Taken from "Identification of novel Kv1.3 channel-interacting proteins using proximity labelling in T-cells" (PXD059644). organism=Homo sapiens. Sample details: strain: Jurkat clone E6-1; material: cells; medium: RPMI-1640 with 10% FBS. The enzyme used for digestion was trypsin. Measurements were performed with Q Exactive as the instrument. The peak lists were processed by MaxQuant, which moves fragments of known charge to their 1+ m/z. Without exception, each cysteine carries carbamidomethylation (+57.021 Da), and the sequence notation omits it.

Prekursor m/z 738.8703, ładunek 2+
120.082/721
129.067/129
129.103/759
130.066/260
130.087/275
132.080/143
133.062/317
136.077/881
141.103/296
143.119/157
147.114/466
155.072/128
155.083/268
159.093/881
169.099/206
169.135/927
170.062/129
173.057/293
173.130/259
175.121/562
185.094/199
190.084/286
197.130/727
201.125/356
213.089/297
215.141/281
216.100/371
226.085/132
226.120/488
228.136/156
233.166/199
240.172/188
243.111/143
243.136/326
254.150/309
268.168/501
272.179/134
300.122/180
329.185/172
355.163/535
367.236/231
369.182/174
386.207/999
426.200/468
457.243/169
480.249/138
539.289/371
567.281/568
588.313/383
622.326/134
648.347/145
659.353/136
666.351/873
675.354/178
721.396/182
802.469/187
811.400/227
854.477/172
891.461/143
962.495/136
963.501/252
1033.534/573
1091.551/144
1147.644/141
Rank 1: SPDPGIVPQEAPVGN
Estimated confidence: confident, 99%
Matched intensity: 34%
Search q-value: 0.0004
Protein match: Protein transport protein Sec16A (SEC16A, O15027)
Residues: 2022-2036
Organism: Homo sapiens
Observed mass: 1475.726 Da
Fragment annotation: 133.062 y1 | 173.057 y2-NH3 | 185.094 b2 | 190.084 y2 | 254.150 internal-PVG | 268.168 internal-PGI | 300.122 b3 | 355.163 internal-PQE | 367.236 internal-PGIV | 369.182 y4-NH3 | 386.207 y4 | 426.200 internal-PQEA | 457.243 y5 | 480.249 internal-PDPGI | 539.289 a6 | 567.281 b6 | 622.326 internal-PQEAPV | 666.351 b7 | 811.400 y8 | 891.461 b9 | 1091.551 b11